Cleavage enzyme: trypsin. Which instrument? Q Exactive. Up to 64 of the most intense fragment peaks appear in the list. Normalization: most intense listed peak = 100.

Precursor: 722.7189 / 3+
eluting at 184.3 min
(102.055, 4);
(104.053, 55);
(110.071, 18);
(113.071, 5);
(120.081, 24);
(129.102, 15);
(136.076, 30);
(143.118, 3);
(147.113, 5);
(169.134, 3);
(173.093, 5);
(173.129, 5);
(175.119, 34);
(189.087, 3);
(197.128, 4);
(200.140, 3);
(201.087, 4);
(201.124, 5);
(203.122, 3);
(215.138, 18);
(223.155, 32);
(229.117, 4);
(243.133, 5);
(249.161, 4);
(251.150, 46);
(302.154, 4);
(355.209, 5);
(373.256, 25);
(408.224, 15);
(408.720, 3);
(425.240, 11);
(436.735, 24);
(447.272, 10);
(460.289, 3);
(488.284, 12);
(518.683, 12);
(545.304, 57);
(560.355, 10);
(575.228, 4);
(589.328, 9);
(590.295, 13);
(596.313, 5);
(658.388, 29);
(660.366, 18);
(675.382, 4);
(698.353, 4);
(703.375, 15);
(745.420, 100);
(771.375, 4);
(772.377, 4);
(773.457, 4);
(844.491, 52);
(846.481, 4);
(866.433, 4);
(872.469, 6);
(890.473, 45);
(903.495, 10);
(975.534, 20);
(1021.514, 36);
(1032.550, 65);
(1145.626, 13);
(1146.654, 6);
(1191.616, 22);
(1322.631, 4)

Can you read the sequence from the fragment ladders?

The precursor has m/z 722.7189 and charge 3+, which gives a neutral mass of 2165.135 Da.

Beginning at water plus a proton (19.018), read the y ions from the C-terminus:
y1 175.119: +156.101 = R
y3 373.256: +198.137 = maybe V + V
y4 488.284: +115.028 = D
y5 545.304: +57.020 = G
y6 658.388: +113.084 = L/I
y7 745.420: +87.032 = S
y8 844.491: +99.071 = V
y9 975.534: +131.043 = M
y10 1032.550: +57.016 = G
y11 1145.626: +113.076 = L/I
Final y -> MH+: 1020.52 = a gap of unknown composition

Reading from the N-terminal end, the b series starts at a proton (1.007):
b2 251.150: +250.143 = a mass that would fit H + L/I
b4 447.272: +196.122 = a mass that would fit P + V
b5 560.355: +113.083 = L/I
b6 675.382: +115.027 = D
b ion 890.473: +215.091 = a mass that would fit N + T, or Q + S
b ion 1021.514: +131.041 = M
b ion 1191.616: +170.102 = a mass that would fit A + V, or G + L/I

From these steps alone: <250.143><196.122>LD<215.091>MLGMVSLGD<198.137>R. Leu and Ile weigh the same, so both are written L.

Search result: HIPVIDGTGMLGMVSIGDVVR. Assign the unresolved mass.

250.143 = HI (calculated 250.143)
196.122 = PV (calculated 196.121)
215.091 = GTG (calculated 215.091)
198.137 = VV (calculated 198.137)
The whole peptide comes to 2165.134 Da, against 2165.135 measured.

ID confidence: 0.99
Peak labels: 104.053 (immonium M); 110.071 (immonium H); 169.134 (internal-PV-28); 173.129 (internal-SI-28); 175.119 (y1); 197.128 (internal-PV); 201.124 (internal-SI); 223.155 (a2); 229.117 (internal-ID); 251.150 (b2); 302.154 (internal-GML); 373.256 (y3); 408.224 (b8-18^2+); 425.240 (internal-PVID); 436.735 (b9-18^2+); 447.272 (b4); 488.284 (y4); 545.304 (y5); 560.355 (b5); 596.313 (b12^2+); 658.388 (y6); 675.382 (b6); 745.420 (y7); 844.491 (y8); 872.469 (b9-18); 890.473 (b9); 975.534 (y9); 1021.514 (b10); 1032.550 (y10); 1145.626 (y11); 1191.616 (b12)